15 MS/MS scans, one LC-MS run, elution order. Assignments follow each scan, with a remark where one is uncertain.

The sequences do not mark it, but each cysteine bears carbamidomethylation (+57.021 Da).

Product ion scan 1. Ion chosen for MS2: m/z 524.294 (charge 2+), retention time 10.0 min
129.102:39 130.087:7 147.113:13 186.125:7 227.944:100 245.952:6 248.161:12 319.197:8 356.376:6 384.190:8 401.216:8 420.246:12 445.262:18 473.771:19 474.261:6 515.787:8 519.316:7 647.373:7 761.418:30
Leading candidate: TGKNQVTATK
P(correct): 99%
Could also be: none
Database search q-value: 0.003; Peptide ends: one end was not made by the enzyme; Order taken from the database: none
Marked peaks: 147.113 [y1 +K], 248.161 [y2 +T], 319.197 [y3 +A], 420.246 [y4 +T], 519.316 [y5 +V], 647.373 [y6 +Q], 761.418 [y7 +N], 445.262 [y8^2 +K], 473.771 [y9^2 +G], 401.216 [b4], 129.102 [y1-18], 130.087 [y1-17], 384.190 [b4-17], 515.787 [precursor-17^2], 186.125 [internal-GK]

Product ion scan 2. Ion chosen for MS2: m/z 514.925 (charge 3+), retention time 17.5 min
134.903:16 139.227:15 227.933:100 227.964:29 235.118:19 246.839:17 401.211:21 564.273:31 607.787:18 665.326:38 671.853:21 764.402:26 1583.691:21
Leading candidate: AQ(+0.98)KPHTDVTYPER
P(correct): 85%
Could also be: none
Order taken from the database: A1-Q2, P4-D7, P11-R13
Marked peaks: 401.211 [y3 +PER], 564.273 [y4 +Y], 665.326 [y5 +T], 764.402 [y6 +V], 607.787 [y10^2], 671.853 [y11^2 +K], 235.118 [internal-PH]

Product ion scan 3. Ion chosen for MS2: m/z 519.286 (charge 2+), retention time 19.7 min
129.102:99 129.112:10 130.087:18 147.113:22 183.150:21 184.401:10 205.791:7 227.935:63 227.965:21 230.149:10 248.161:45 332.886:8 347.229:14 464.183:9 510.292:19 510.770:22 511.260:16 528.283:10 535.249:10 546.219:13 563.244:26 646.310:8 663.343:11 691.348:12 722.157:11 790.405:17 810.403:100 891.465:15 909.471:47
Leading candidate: KVGNEYVTK
P(correct): 99%
Could also be: none
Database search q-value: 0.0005; Peptide ends: one end was not made by the enzyme; Order taken from the database: G3-E5
Marked peaks: 147.113 [y1 +K], 248.161 [y2 +T], 347.229 [y3 +V], 510.292 [y4 +Y], 810.403 [y7 +GNE], 909.471 [y8 +V], 528.283 [b5], 691.348 [b6 +Y], 790.405 [b7 +V], 891.465 [b8 +T], 129.102 [y1-18], 130.087 [y1-17], 230.149 [y2-18], 511.260 [b5-17], 510.770 [precursor-17^2]

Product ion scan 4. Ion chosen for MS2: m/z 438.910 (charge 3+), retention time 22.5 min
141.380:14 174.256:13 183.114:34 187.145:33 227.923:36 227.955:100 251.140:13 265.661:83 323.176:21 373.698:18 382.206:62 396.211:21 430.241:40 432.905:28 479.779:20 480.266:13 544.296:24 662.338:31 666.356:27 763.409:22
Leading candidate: QVEVLTN(+0.98)QRAR
P(correct): 90%
Could also be: QVEVLTNQ(+0.98)RAR - 5%
Too few site-determining ions to place the modification firmly.
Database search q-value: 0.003; Order taken from the database: Q1-V2, Q8-R11
Marked peaks, taking the likeliest candidate: 265.661 [y4^2], 323.176 [y5^2 +N(+0.98)], 373.698 [y6^2 +T], 430.241 [y7^2 +L], 479.779 [y8^2 +V], 544.296 [y9^2 +E], 432.905 [precursor-18^3]

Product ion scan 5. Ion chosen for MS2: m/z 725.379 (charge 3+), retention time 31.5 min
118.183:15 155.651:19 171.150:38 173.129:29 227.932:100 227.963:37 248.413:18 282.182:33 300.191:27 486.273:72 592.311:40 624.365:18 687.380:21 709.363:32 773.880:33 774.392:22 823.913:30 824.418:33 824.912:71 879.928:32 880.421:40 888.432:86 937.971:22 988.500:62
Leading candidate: VVTVQTQ(+0.98)AYPDQRPGTSGLR
P(correct): 70%
Could also be: VVTVQ(+0.98)TQAYPDQRPGTSGLR - 20%
Too few site-determining ions to place the modification firmly.
Protein: Phosphoglucomutase-1 (PGM1, A0A0N8EUL9)
Marked peaks, taking the likeliest candidate: 687.380 [y7], 486.273 [y9^2 +QR], 592.311 [y11^2 +PD], 709.363 [y13^2 +AY], 773.880 [y14^2 +Q(+0.98)], 824.418 [y15^2 +T], 888.432 [y16^2 +Q], 937.971 [y17^2 +V], 988.500 [y18^2 +T], 300.191 [b3 +VVT], 879.928 [y16-17^2], 282.182 [b3-18], 171.150 [a2]

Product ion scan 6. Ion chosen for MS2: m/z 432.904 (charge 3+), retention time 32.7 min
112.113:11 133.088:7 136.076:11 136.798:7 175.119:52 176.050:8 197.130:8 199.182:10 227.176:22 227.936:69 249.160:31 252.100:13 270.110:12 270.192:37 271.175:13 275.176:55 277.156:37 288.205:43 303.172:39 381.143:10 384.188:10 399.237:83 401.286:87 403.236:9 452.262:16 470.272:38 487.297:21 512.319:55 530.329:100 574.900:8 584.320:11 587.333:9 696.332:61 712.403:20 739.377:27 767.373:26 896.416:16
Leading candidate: RLEAN(-17.03)EAELLR
P(correct): 75%
Could also be: none
Marked peaks: 175.119 [y1 +R], 288.205 [y2 +L], 401.286 [y3 +L], 530.329 [y4 +E], 270.192 [b2 +RL], 399.237 [b3 +E], 470.272 [b4 +A], 696.332 [b6 +N(-17.03)E], 767.373 [b7 +A], 384.188 [b7^2], 896.416 [b8 +E], 271.175 [y2-17], 512.319 [y4-18], 712.403 [y6-18], 452.262 [b4-18], 739.377 [a7], 199.182 [internal-LL-28], 227.176 [internal-LL]

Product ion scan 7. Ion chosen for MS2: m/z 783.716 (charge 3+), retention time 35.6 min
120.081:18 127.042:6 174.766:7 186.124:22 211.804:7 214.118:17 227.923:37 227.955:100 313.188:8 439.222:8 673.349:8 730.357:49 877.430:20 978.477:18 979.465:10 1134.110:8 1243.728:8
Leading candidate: NVVYKTSQDTSFTFGGQNQAR via the M+1 peak
P(correct): 90%
Could also be: none
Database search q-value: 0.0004; Order taken from the database: N1-V2, Y4-F12, G16-R21
Marked peaks: 673.349 [y6], 730.357 [y7 +G], 877.430 [y8 +F], 439.222 [y8^2], 978.477 [y9 +T], 214.118 [b2 +NV], 313.188 [b3 +V], 979.465 [b18-17^2], 186.124 [a2], 120.081 [imm. F]

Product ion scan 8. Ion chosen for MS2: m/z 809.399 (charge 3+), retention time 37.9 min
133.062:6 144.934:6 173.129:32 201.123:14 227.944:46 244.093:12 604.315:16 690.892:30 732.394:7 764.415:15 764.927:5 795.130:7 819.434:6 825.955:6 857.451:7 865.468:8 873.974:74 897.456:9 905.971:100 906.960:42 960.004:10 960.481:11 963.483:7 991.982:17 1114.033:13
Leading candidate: SLDQGDPGEM(+15.99)PPAPR(+14.02)SGFLATPR
P(correct): 30%
Could also be: none
Marked peaks: 690.892 [y13^2], 764.415 [y14^2 +M(+15.99)], 857.451 [y16^2 +GE], 905.971 [y17^2 +P], 963.483 [y18^2 +D], 201.123 [b2 +SL], 991.982 [b19^2], 873.974 [y17-64^2], 897.456 [y17-17^2], 173.129 [a2], 244.093 [internal-DQ]

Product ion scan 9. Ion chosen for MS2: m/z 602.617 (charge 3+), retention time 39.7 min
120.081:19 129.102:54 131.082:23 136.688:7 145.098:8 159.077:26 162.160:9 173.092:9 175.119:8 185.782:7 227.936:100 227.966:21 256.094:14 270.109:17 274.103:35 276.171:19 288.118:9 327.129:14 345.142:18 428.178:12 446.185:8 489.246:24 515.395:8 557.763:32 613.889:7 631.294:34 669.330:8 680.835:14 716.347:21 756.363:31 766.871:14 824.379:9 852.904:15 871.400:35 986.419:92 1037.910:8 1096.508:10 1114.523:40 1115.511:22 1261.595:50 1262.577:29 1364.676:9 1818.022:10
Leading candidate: TGDTAVFKDDSYW(+31.99)IR
P(correct): 85%
Could also be: none
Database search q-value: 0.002; Order taken from the database: Y12-I14
Marked peaks: 175.119 [y1 +R], 669.330 [y4 +YW(+31.99)I], 756.363 [y5 +S], 871.400 [y6 +D], 986.419 [y7 +D], 1114.523 [y8 +K], 557.763 [y8^2], 1261.595 [y9 +F], 631.294 [y9^2], 680.835 [y10^2 +V], 716.347 [y11^2 +A], 766.871 [y12^2 +T], 824.379 [y13^2 +D], 852.904 [y14^2 +G], 159.077 [b2 +TG], 274.103 [b3 +D], 446.185 [b5 +TA], 489.246 [y3-17], 1096.508 [y8-18], 256.094 [b3-18], 428.178 [b5-18], 131.082 [a2], 145.098 [internal-TA-28], 173.092 [internal-TA], 270.109 [internal-DTA-18], 276.171 [internal-FK], 288.118 [internal-DTA], 345.142 [internal-GDTA], 120.081 [imm. F]

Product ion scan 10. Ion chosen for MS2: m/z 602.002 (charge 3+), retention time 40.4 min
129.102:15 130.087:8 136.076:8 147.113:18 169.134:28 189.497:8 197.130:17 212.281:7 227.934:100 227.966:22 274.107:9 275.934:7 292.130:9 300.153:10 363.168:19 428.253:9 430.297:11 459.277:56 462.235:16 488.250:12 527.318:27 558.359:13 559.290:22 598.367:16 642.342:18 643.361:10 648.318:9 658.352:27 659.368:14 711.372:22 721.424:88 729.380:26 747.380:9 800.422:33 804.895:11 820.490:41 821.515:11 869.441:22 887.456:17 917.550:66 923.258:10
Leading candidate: KDLAVDSASPVYQAVIK
P(correct): 99%
Could also be: none
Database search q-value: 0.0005; Peptide ends: one end was not made by the enzyme; Order taken from the database: K1-A4, A14-I16
Marked peaks: 147.113 [y1 +K], 430.297 [y4 +AVI], 558.359 [y5 +Q], 721.424 [y6 +Y], 820.490 [y7 +V], 917.550 [y8 +P], 459.277 [y8^2], 428.253 [b4], 527.318 [b5 +V], 642.342 [b6 +D], 729.380 [b7 +S], 800.422 [b8 +A], 887.456 [b9 +S], 129.102 [y1-18], 130.087 [y1-17], 711.372 [b7-18], 869.441 [b9-18], 169.134 [internal-PV-28], 197.130 [internal-PV], 292.130 [internal-YQ], 300.153 [internal-DLA], 363.168 [internal-YQA], 462.235 [internal-VYQA], 488.250 [internal-PVYQ], 559.290 [internal-PVYQA], 658.352 [internal-PVYQAV], 136.076 [imm. Y]

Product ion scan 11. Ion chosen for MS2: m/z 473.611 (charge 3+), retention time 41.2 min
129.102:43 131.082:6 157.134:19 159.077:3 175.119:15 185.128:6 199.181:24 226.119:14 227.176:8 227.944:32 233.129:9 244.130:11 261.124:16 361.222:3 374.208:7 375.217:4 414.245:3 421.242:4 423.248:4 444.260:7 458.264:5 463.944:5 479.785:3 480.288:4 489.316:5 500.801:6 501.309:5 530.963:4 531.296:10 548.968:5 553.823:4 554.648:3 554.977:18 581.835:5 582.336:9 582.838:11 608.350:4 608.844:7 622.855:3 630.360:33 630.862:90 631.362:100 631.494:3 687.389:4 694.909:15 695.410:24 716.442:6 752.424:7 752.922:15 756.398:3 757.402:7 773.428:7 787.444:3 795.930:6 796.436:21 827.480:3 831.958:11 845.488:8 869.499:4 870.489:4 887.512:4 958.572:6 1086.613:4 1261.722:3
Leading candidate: ALQFLEQVKVSR via the M+1 peak
P(correct): 90%
Could also be: none
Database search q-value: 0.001; Protein: T-complex protein 1 subunit zeta (Cct6a, G5ASS3); Order taken from the database: A1-L2, Q3-F4, Q7-V8, V10-S11
Marked peaks: 175.119 [y1 +R], 361.222 [y3 +VS], 489.316 [y4 +K], 716.442 [y6 +QV], 845.488 [y7 +E], 423.248 [y7^2], 958.572 [y8 +L], 479.785 [y8^2], 185.128 [b2 +AL], 827.480 [y7-18], 414.245 [y7-18^2], 608.350 [y10-18^2], 608.844 [y10-17^2], 157.134 [a2], 480.288 [y8^2 M+1]

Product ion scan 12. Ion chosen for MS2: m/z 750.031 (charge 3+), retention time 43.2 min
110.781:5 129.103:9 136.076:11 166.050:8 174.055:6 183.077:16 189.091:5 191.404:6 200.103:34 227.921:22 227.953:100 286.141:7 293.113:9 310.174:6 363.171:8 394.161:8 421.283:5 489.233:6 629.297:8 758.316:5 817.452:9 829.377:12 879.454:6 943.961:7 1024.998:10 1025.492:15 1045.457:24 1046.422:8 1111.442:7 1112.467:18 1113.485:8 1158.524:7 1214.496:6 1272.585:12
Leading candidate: AQYETIAAKNISEAEEW(+3.99)YK
P(correct): 40%
Could also be: none
Marked peaks: 310.174 [y2 +YK], 629.297 [y4 +EW(+3.99)], 829.377 [y6 +AE], 1045.457 [y8 +SE], 1158.524 [y9 +I], 1272.585 [y10 +N], 1024.998 [y17^2], 200.103 [b2 +AQ], 363.171 [b3 +Y], 129.103 [y1-18], 183.077 [b2-17], 394.161 [internal-YET], 136.076 [imm. Y], 1025.492 [y17^2 M+1]

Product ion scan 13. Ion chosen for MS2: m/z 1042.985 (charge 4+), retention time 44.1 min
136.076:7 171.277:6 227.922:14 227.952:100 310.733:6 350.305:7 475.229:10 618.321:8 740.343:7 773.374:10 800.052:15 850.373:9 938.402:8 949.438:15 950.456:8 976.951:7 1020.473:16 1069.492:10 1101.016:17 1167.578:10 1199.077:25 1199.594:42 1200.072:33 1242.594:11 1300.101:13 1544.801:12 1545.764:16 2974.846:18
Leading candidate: MNM(+31.99)KELAVAYGTTENSPVTFM(+15.99)NFPEDSLEQKAESVGR
P(correct): 25%
Could also be: M(+31.99)NMKELAVAYGTTENSPVTFM(+15.99)NFPEDSLEQKAESVGR - 10%
Too few site-determining ions to place the modification firmly.
Marked peaks, taking the likeliest candidate: 618.321 [y6], 976.951 [y17^2], 1101.016 [y19^2 +TF], 1199.077 [y21^2 +PV], 1242.594 [y22^2 +S], 850.373 [b7], 949.438 [b8 +V], 475.229 [b8^2], 1020.473 [b9 +A], 136.076 [imm. Y]

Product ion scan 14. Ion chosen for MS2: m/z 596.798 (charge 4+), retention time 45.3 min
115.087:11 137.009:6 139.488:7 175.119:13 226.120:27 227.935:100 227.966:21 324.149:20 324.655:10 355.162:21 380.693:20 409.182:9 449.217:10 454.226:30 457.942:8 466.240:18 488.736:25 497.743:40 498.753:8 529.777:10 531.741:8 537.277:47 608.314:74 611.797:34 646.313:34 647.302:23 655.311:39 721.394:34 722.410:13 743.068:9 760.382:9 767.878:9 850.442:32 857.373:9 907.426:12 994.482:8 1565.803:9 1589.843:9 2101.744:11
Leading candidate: HGVDTHLFSVESPQELAAW(+3.99)TR
P(correct): 90%
Could also be: none
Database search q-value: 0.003; Order taken from the database: H1-D4, T5-H6, P13-Q14, W19-T20
Marked peaks: 175.119 [y1 +R], 466.240 [y3 +W(+3.99)T], 537.277 [y4 +A], 608.314 [y5 +A], 721.394 [y6 +L], 850.442 [y7 +E], 646.313 [y11^2], 409.182 [b4], 647.302 [b6 +TH], 324.149 [b6^2], 760.382 [b7 +L], 380.693 [b7^2], 907.426 [b8 +F], 454.226 [b8^2], 994.482 [b9 +S], 497.743 [b9^2], 611.797 [b11^2 +VE], 655.311 [b12^2 +S], 767.878 [b14^2 +PQ], 449.217 [y3-17], 529.777 [y9-17^2], 488.736 [b9-18^2], 226.120 [internal-PQ], 355.162 [internal-PQE]

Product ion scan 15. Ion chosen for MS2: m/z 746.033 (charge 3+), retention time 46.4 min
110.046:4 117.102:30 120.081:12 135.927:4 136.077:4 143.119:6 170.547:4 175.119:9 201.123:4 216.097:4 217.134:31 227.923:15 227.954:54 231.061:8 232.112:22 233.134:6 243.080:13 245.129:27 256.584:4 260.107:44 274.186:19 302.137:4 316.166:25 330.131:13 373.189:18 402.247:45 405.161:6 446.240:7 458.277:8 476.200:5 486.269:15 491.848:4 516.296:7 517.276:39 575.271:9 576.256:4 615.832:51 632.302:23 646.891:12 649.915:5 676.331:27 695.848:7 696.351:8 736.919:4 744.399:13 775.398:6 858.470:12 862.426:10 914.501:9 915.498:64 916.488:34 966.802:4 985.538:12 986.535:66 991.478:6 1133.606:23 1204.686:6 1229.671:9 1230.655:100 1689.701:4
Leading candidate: N(+0.98)DVITVNTPAFAESVTEGDVR via the M+1 peak
P(correct): 75%
Could also be: none
Marked peaks: 175.119 [y1 +R], 274.186 [y2 +V], 446.240 [y4 +GD], 575.271 [y5 +E], 676.331 [y6 +T], 775.398 [y7 +V], 862.426 [y8 +S], 991.478 [y9 +E], 231.061 [b2 +N(+0.98)D], 330.131 [b3 +V], 632.302 [y12-17^2], 302.137 [a3], 120.081 [imm. F]

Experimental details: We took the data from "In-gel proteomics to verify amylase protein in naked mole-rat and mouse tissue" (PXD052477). Species listed for the study: Mus musculus and Heterocephalus glaber. The sample: extract: in-gel tryptic digest. Digestion protease: trypsin. Instrument: Orbitrap Exploris 480 (fragmentation by HCD).